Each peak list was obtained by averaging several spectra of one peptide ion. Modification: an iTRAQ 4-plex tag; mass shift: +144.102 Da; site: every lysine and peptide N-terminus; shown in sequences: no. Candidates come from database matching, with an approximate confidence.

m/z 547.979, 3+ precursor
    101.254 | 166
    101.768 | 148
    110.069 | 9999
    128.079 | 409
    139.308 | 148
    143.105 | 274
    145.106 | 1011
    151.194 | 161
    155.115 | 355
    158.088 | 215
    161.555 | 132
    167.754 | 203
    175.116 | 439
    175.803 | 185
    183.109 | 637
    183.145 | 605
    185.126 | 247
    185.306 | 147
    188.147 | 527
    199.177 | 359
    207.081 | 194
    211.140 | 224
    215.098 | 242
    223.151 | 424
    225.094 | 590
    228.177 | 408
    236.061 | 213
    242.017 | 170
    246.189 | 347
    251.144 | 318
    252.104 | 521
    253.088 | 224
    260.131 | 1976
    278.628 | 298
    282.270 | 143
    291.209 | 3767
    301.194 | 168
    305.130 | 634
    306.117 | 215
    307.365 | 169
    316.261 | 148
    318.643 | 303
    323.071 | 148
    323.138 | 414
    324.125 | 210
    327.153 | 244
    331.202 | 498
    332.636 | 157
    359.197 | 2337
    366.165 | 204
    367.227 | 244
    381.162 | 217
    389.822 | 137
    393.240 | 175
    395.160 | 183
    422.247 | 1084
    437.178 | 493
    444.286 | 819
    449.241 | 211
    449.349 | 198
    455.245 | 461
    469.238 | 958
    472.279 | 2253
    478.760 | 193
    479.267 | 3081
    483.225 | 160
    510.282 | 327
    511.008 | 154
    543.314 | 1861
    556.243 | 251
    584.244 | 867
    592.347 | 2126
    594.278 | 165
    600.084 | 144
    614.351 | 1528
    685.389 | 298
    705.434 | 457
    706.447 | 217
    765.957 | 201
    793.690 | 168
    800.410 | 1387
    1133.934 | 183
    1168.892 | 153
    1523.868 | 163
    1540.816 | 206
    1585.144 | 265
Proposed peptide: DVLAAADHLIGMK [99%]
PTMs: only the fixed ones | Chemical formula: C67[13C]6H124N18[15N]2O20S | Bond coverage: 12 of 12
Peak annotations: imm(H) (110.069); cleaved tag (145.106); int. LA (185.126); int. HL-CO (223.151); int. DH-CO (225.094); int. HL (251.144); int. DH (253.088); b1 (260.131); y1 (291.209); int. ADH (324.125); a2 (331.202); b2 (359.197); int. DHL (366.165); int. AADH (395.160); y2 (422.247); a3 (444.286); b8++ (469.238); b3 (472.279); y3 (479.267); b4 (543.314); y4 (592.347); b5 (614.351); b6 (685.389); y5 (705.434); y5 M+1 (706.447); b7 (800.410)

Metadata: The sample comes from Arabidopsis thaliana. Ion dissociation was performed by HCD.